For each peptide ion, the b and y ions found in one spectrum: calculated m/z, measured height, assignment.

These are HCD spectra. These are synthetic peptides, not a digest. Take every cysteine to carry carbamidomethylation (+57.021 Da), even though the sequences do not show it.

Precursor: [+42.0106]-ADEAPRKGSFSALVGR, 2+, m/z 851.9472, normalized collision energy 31
737.910(999) "y14++"
673.389(400) "y13++"
358.124(140) "b3"
893.484(130) "y9"
637.870(120) "y12++"
175.119(110) "y1"
1021.579(90) "y10"
229.082(60) "b2"
232.140(40) "y2"
429.162(40) "b4"
682.315(40) "b6"
1528.775(30) "b15"
331.209(20) "y3"
444.293(20) "y4"
511.293(20) "y10++"
602.362(20) "y6"
686.846(20) "b13++"
795.423(20) "y15++"
836.462(20) "y8"
1259.601(20) "b12"
1372.686(20) "b13"
515.330(10) "y5"
630.304(10) "b12++"
810.410(10) "b7"

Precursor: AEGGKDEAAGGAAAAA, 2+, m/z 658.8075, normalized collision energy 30
507.728(999) "b12++"
472.209(559) "b11++"
543.247(529) "b13++"
1014.449(180) "b12"
161.092(170) "y2"
201.087(130) "b2"
943.412(130) "b11"
578.765(120) "b14++"
1085.486(120) "b13"
829.369(90) "b9"
1156.523(70) "b14"
758.332(60) "b8"
232.129(50) "y3"
443.699(50) "b10++"
886.390(50) "b10"
558.252(40) "b6"
687.294(40) "b7"
258.108(20) "b3"
303.166(20) "y4"
415.188(20) "b9++"
614.284(20) "b15++"
1116.528(20) "y14"
530.257(10) "y13++"

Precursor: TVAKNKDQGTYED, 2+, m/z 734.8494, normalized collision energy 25
634.791(999) "y11++"
668.331(989) "b12++"
201.123(450) "b2"
757.420(360) "b7"
603.809(320) "b11++"
1069.443(320) "y9"
1268.575(280) "y11"
712.278(250) "y6"
426.151(210) "y3"
599.273(200) "y10++"
1043.548(180) "b10"
885.479(170) "b8"
1197.538(150) "y10"
272.160(130) "b3"
642.393(120) "b6"
263.087(100) "y2"
514.298(100) "b5"
584.220(90) "y5"
1206.611(90) "b11"
522.278(70) "b10++"
684.326(70) "y12++"
827.305(70) "y7"
955.400(70) "y8"
527.198(50) "y4"
942.500(50) "b9"
400.255(40) "b4"

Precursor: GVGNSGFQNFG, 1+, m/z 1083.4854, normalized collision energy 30
415.194(999) "b5"
747.342(899) "b8"
465.209(849) "y4"
337.151(833) "y3"
223.108(816) "y2"
619.283(716) "b7"
328.162(466) "b4"
861.385(433) "b9"
157.097(383) "b2"

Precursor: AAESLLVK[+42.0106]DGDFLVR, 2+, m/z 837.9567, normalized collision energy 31
991.521(999) "y8"
1090.589(909) "y9"
1203.673(699) "y10"
821.415(490) "y7"
706.388(450) "y6"
534.340(300) "y4"
472.240(180) "b5"
175.119(170) "y1"
143.081(150) "b2"
585.324(140) "b6"
359.156(120) "b4"
272.124(110) "b3"
1316.757(110) "y11"
1403.789(90) "y12"
274.187(80) "y2"
387.271(70) "y3"
496.264(70) "y8++"
684.393(50) "b7"
649.367(40) "y5"
545.798(30) "y9++"
602.340(20) "y10++"
1532.832(10) "y13"

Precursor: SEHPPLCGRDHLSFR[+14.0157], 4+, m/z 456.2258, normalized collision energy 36
686.351(999) "y11++"
423.235(519) "y3"
581.283(500) "y9++"
637.825(370) "y10++"
189.135(260) "y1"
354.141(240) "b3"
490.254(190) "y12+++"
457.903(170) "y11+++"
536.319(150) "y4"
673.378(150) "y5"
501.267(140) "y8++"
734.878(140) "y12++"
467.223(130) "b12+++"
336.203(100) "y2"
788.405(60) "y6"
451.194(40) "b4"
548.246(40) "b5"
217.082(30) "b2"
575.259(30) "b10++"
700.330(30) "b12++"
337.193(20) "y5++"
643.788(20) "b11++"
394.706(10) "y6++"
661.330(10) "b6"